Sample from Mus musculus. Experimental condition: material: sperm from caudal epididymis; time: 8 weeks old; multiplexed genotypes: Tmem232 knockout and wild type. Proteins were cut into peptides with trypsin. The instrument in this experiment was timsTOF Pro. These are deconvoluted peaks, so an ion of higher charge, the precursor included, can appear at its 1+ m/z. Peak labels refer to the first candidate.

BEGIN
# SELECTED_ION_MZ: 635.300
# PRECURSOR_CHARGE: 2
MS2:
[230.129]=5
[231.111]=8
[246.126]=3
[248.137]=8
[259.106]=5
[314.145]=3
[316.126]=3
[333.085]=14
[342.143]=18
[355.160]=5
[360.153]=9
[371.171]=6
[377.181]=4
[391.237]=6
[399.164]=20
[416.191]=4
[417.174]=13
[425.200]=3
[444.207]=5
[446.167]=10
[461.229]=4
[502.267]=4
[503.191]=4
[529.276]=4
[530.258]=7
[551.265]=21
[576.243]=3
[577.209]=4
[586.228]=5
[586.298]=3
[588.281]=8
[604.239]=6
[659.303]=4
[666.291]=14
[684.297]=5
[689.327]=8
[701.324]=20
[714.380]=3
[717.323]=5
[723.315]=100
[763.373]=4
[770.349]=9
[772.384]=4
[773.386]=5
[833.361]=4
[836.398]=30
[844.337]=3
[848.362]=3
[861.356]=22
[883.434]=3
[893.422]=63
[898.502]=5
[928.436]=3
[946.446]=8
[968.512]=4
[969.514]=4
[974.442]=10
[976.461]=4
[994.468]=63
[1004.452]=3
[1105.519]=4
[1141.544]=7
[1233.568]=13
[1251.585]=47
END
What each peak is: 391.237 [y3] | 551.265 [y4] | 666.291 [y5] | 723.315 [y6] | 836.398 [y7] | 893.422 [y8] | 994.468 [y9] | 1141.544 [y10] | 377.181 [b3] | 976.461 [y9-H2O] | 259.106 [b2-NH3] | 360.153 [b3-NH3] | 416.191 [b4-H2O] | 417.174 [b4-NH3] | 529.276 [b5-H2O] | 530.258 [b5-NH3] | 586.298 [b6-H2O] | 701.324 [b7-H2O] | 861.356 [b8-H2O] | 974.442 [b9-H2O] | 248.137 [a2] | 333.085 [internal GDC[Carbamidomethyl]] | 446.167 [internal LGDC[Carbamidomethyl]]
Sequences that fit:
1. QFTGLGDC[Carbamidomethyl]IMK [0.99]
Modified residues: carbamidomethylation on C8 | Chemical formula: C54H88N14O17S2 | From protein: ADP/ATP translocase 4 (Slc25a31, Q3V132) | Taxon: Mus musculus